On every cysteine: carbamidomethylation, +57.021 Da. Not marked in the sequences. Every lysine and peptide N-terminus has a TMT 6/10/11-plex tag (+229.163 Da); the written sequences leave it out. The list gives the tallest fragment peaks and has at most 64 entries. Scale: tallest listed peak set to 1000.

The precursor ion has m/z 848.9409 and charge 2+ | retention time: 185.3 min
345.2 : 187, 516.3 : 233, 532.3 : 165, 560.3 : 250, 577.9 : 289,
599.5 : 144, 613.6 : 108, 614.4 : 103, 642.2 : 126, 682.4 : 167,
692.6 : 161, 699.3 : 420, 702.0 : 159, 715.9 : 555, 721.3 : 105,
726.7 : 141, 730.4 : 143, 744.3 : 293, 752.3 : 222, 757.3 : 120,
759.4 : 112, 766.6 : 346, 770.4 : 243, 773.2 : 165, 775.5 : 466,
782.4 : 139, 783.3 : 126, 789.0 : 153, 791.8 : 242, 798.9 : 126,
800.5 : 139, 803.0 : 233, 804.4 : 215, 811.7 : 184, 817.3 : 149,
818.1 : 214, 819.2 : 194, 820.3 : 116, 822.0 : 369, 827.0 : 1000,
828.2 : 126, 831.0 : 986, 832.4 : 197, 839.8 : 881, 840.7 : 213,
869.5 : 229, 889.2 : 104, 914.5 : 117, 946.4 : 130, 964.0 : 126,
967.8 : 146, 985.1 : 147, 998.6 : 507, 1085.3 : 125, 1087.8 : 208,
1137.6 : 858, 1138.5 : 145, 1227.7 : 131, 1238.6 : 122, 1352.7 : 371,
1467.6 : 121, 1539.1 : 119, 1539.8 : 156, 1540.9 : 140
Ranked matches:
#1 DNTPLVERFETF (confidence 99%)
Mods: only the fixed ones
Share of listed intensity explained: 36%
Bond coverage: 9 of 11
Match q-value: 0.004
From protein: Signal recognition particle subunit SRP68 (Srp68, A0A8I6G2B2)
Precursor neutral mass: 1695.867 Da
Termini: one end was not made by the enzyme
Stretches of unproven order: P4-L5, F9-E10
Labelled peaks:
y5+: 699.3
y9+: 1137.6
y10+: 1238.6
y11+: 1352.7
b1+: 345.2
b3+: 560.3
b5+: 770.4
b6+: 869.5
b7+: 998.6
b8++: 577.9
b10++: 715.9
b11++: 766.6
a3+: 532.3
prec-H2O++: 839.8
y9+ 13C: 1138.5

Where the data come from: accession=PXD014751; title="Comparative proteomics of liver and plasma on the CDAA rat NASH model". Taxonomy: Rattus norvegicus. Sample details: strain: Han Wistar (RjHan:WI); time: 12 weeks on diet; diet: CDAA and CSAA animals mixed in one TMT plex. The protein sample was treated with trypsin for digestion. The instrument was Orbitrap Fusion Lumos, and the fragmentation method was CID. Low-resolution MS/MS; allow 0.5 m/z on fragment masses.